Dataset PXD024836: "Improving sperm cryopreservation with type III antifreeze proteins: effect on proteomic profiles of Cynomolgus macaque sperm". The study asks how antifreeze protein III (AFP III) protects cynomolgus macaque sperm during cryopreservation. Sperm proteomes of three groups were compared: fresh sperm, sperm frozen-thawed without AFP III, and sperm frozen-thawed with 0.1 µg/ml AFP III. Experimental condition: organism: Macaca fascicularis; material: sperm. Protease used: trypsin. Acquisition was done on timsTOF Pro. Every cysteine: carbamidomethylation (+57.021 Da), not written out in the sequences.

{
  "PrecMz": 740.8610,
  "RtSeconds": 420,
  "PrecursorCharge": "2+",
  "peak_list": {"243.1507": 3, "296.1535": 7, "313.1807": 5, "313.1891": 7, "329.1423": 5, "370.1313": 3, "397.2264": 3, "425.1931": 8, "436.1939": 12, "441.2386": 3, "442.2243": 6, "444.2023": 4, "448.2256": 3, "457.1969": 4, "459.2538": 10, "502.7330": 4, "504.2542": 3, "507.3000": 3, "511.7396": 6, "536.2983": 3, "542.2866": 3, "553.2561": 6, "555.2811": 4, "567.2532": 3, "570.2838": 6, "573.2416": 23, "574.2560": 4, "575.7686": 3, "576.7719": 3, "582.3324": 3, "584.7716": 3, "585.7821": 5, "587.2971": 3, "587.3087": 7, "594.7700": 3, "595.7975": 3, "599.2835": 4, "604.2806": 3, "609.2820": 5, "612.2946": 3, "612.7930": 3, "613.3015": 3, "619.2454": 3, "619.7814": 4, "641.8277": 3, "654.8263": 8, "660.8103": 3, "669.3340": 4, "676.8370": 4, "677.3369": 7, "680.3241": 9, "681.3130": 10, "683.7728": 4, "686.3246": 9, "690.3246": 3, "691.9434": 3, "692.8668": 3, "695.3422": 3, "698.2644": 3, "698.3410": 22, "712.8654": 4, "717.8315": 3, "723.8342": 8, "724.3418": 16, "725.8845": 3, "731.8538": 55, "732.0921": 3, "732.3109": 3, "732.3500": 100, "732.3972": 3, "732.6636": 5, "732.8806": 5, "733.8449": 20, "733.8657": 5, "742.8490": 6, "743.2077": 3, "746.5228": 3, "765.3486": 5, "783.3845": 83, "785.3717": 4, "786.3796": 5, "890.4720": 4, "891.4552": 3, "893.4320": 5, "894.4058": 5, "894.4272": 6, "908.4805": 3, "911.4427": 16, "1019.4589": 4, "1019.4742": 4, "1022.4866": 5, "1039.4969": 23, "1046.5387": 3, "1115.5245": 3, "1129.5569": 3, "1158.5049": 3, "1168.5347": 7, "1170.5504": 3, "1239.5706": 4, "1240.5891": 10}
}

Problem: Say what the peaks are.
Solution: {"436.1939": "y3", "573.2416": "y4", "686.3246": "y5", "783.3845": "y6", "911.4427": "y7", "1039.4969": "y8", "1168.5347": "y9", "584.7716": "y9 2+", "1239.5706": "y10", "676.8370": "y11 2+", "313.1891": "b3", "442.2243": "b4", "570.2838": "b5", "698.3410": "b6", "908.4805": "b8", "893.4320": "y7-H2O", "894.4272": "y7-NH3", "1022.4866": "y8-NH3", "511.7396": "y8-NH3 2+", "575.7686": "y9-H2O 2+", "296.1535": "b3-NH3", "425.1931": "b4-NH3", "553.2561": "b5-NH3", "680.3241": "b6-H2O", "681.3130": "b6-NH3", "890.4720": "b8-H2O", "891.4552": "b8-NH3", "1129.5569": "b10-NH3", "542.2866": "a5", "731.8538": "precursor-H2O 2+", "732.3500": "precursor-NH3 2+", "329.1423": "AEQ internal", "457.1969": "AEQQ internal"}

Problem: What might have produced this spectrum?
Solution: QLAEQQPIHTCR (confidence 99%)

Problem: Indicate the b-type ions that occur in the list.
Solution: b3, b4, b5, b6 and b8.